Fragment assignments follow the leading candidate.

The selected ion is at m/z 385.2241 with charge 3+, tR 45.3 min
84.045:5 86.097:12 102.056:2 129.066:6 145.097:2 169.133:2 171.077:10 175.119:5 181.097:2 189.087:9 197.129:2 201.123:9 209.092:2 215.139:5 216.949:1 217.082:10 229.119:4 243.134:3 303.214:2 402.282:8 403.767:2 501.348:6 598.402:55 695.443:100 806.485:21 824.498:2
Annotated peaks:
m/z 84.05: E-H2O immonium
m/z 86.10: L/I immonium
m/z 102.06: E immonium
m/z 169.13: internal PV-CO
m/z 175.12: y1
m/z 189.09: a2
m/z 197.13: internal PV
m/z 201.12: internal DL-CO
m/z 215.14: internal LE-CO
m/z 217.08: b2
m/z 229.12: internal DL
m/z 243.13: internal LE
m/z 303.21: y2
m/z 402.28: y3
m/z 501.35: y4
m/z 598.40: y5
m/z 806.49: y7-H2O
m/z 824.50: y7
Sequence: TDLEPPVVKR
Est. probability: 0.99
PTMs: none | Elemental formula: C51H88N14O16 | Calculated monoisotopic mass: 1152.6503 Da | Error: +0.2 ppm | Cleavages seen: 7 of 9 | Protein match: Protein phosphatase 1 regulatory subunit 12A (PPP1R12A, O14974) | Observed mass: 1152.650 Da

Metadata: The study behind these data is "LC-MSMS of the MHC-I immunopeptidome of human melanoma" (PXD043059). Sample organism: Homo sapiens. The peptides were measured without protease digestion. The instrument in this experiment was orbitrap.